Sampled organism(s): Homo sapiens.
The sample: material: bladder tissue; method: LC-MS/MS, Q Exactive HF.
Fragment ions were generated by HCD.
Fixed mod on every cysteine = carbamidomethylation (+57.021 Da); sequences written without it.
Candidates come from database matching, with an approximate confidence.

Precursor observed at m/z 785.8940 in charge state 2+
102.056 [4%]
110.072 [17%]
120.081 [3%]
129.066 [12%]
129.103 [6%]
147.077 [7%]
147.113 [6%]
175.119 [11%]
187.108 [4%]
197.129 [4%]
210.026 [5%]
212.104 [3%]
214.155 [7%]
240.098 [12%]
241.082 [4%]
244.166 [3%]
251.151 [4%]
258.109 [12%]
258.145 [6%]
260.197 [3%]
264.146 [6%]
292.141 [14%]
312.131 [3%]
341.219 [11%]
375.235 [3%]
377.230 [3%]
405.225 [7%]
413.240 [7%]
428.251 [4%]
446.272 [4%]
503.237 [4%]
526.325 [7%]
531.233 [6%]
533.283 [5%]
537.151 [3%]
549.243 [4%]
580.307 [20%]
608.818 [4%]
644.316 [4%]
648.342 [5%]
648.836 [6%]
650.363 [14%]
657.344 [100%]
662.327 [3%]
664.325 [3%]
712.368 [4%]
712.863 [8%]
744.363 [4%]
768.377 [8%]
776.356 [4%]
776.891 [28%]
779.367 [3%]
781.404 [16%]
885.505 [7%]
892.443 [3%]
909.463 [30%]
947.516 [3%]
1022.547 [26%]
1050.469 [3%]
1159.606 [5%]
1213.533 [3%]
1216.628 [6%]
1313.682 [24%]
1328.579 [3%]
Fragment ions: {"102.056": "a1", "110.072": "imm. H", "120.081": "imm. F", "175.119": "y1", "240.098": "b2-H2O", "241.082": "b2-NH3", "251.151": "HL internal", "258.109": "b2", "292.141": "PGH internal", "375.235": "y3", "405.225": "PGHL internal", "446.272": "y4", "531.233": "b5-H2O", "533.283": "PGHLQ internal", "549.243": "b5", "580.307": "y10^2+", "608.818": "y11^2+", "644.316": "b6-H2O", "648.342": "y12-H2O^2+", "648.836": "y12-NH3^2+", "650.363": "y6", "657.344": "y12^2+", "662.327": "b6", "664.325": "PGHLQM internal", "712.368": "y13-H2O^2+", "712.863": "y13-NH3^2+", "776.891": "parent-H2O^2+", "781.404": "y7", "892.443": "y8-NH3", "909.463": "y8", "1022.547": "y9", "1159.606": "y10", "1216.628": "y11", "1313.682": "y12"}
Rank 1: EQPGHLQMGFASIR
Conf.: secure, 99%
Modified residues: none; Chemical formula: C68H107N21O20S; Calculated mass: 1569.7722 Da; Mass error: +0.8 ppm; Matched intensity: 74%; Order not fixed by the main ion series: E1-Q2, G9-F10, S12-I13